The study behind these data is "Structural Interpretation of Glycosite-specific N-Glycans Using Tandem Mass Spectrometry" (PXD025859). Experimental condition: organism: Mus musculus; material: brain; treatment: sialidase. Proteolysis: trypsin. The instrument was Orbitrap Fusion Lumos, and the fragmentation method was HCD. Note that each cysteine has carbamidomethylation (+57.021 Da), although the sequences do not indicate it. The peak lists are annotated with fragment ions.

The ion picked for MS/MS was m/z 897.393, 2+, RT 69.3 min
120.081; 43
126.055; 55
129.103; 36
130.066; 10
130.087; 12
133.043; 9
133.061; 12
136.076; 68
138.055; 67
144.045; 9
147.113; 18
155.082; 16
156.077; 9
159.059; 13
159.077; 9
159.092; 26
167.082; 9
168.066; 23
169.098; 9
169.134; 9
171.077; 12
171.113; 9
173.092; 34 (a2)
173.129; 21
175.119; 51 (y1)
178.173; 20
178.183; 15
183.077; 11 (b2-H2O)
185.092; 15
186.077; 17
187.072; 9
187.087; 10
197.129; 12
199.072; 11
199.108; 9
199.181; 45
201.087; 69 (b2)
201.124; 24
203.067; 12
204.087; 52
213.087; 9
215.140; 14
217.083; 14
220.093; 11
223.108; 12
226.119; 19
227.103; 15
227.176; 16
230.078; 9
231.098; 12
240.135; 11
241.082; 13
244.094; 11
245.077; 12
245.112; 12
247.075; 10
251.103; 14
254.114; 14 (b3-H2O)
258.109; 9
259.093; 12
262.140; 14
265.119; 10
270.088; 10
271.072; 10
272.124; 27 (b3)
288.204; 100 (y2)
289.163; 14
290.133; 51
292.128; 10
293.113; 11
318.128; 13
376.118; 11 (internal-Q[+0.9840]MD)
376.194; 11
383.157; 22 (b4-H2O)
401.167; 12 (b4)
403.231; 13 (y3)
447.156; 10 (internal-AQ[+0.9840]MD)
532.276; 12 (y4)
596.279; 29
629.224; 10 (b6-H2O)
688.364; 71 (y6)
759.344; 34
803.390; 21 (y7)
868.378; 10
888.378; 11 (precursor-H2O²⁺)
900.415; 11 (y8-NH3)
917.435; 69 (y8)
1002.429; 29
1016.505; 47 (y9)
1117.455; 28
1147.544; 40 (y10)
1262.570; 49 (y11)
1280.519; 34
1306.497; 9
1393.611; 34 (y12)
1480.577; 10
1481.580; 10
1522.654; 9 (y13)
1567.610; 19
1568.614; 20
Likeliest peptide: EAAQ[+0.9840]MDMVNDGVEDLR
Confidence in the match: very strong, 99%
Other possibilities: n/a
Formula: C71H116N20O30S2; Calculated mass: 1792.7608 Da; Share of listed intensity explained: 36%; Bond coverage: 13 of 15; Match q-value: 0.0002; Residues the ladder does not order: E1-A2, G11-V12